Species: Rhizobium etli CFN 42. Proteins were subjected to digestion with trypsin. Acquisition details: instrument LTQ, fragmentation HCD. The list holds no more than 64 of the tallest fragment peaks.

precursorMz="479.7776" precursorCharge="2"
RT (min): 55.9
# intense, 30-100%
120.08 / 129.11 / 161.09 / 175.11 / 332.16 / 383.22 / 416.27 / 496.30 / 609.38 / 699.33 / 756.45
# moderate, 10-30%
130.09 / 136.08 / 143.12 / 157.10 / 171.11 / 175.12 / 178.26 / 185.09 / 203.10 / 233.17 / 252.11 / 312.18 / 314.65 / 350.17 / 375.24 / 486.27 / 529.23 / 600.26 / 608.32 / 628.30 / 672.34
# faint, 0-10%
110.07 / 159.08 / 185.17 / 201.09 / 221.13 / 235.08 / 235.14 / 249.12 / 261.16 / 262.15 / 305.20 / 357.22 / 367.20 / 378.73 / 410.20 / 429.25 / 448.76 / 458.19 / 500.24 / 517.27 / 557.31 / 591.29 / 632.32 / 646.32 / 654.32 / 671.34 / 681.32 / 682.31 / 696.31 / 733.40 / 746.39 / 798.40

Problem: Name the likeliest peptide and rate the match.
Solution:
#1 TTFIIAHR (confidence 99%)

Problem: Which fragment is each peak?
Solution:
175.12 y1
312.18 y2
383.22 y3
496.30 y4
609.38 y5
305.20 y5(2+)
756.45 y6
378.73 y6(2+)
429.25 y7(2+)
203.10 b2
350.17 b3
185.09 b2-H2O
332.16 b3-H2O
175.11 a2
221.13 TF-CO internal
233.17 FI-CO internal
249.12 TF internal
261.16 FI internal
110.07 imm H
120.08 imm F

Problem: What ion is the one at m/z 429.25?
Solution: The signal at m/z 429.25 corresponds to y7(2+), namely the last 7 residues (TFIIAHR), charge 2+.

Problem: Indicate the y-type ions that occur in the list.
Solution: y1, y2, y3, y4, y5, y6 and y7.

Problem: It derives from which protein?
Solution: Beta-(1-->2)glucan export ATP-binding/permease protein NdvA (ndvA, Q2K342), residues 522 to 529.

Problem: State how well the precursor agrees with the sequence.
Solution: Theoretical m/z 479.7771; mass error +1.1 ppm.